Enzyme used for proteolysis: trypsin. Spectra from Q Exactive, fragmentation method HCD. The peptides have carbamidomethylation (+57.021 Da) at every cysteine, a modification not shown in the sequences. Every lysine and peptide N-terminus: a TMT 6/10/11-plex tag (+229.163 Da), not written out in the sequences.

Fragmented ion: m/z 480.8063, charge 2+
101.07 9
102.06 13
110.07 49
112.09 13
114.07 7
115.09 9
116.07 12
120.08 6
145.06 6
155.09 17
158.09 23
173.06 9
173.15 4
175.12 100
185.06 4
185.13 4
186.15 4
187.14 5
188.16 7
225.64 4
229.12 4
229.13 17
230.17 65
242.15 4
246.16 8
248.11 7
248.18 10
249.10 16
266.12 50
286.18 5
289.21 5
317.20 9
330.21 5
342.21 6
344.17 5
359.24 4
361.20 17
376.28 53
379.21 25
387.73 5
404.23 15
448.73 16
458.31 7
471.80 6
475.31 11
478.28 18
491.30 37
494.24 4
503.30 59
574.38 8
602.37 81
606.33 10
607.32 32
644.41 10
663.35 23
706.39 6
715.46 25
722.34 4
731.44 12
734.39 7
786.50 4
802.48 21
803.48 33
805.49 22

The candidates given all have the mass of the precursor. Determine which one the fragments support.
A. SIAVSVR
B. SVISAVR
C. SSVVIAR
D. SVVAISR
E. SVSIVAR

The answer is SSVVIAR, option C. Matched b and y fragment ions: 4 for A, 4 for B, 10 for C, 4 for D and 8 for E.

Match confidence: near certain, 99%
Marked peaks:
112.09  imm R-NH3
158.09  y1-NH3
175.12  y1
229.13  y2-NH3
230.17  whole tag
246.16  y2
286.18  internal-SVV
289.21  a1
317.20  b1
342.21  y3-NH3
359.24  y3
404.23  b2
458.31  y4
471.80  precursor-H2O^2
475.31  a3
503.30  b3
574.38  a4
602.37  b4
644.41  y6
715.46  b5